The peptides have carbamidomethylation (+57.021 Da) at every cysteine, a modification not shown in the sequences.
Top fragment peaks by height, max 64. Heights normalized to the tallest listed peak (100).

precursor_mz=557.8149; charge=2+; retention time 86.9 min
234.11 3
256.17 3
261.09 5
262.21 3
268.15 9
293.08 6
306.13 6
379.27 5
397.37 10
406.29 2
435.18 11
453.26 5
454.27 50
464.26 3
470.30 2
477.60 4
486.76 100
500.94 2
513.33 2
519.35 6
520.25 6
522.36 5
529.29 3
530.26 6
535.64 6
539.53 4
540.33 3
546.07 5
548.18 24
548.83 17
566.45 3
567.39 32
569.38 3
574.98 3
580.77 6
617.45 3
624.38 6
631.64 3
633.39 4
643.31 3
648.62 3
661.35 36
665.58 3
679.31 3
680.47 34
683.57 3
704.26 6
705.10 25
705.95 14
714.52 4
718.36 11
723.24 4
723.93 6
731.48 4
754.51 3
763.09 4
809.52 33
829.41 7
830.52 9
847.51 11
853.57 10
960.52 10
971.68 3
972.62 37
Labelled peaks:
y2: 268.15
y3: 397.37
y4: 454.27
y5: 567.39
y6: 680.47
y7: 809.52
y8: 972.62
y8 2+: 486.76
y9 2+: 522.36
b3: 306.13
b4: 435.18
b5: 548.18
b6: 661.35
b7: 718.36
b8: 847.51
b9: 960.52
y3-H2O: 379.27
b5-H2O: 530.26
b6-H2O: 643.31
b8-H2O: 829.41
a6: 633.39
prec-H2O 2+: 548.83
Peptide candidates:
* AAYELIGELK[Label:13C(6)15N(2)] (99%)
Share of listed intensity explained: 69% | Bonds covered: 9 of 9 | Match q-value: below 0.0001

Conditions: The sample is from Staphylococcus aureus subsp. aureus str. Newman. The enzyme used for digestion was trypsin. MS2 fragmentation method: CID. Low-resolution MS/MS; allow 0.5 m/z on fragment masses.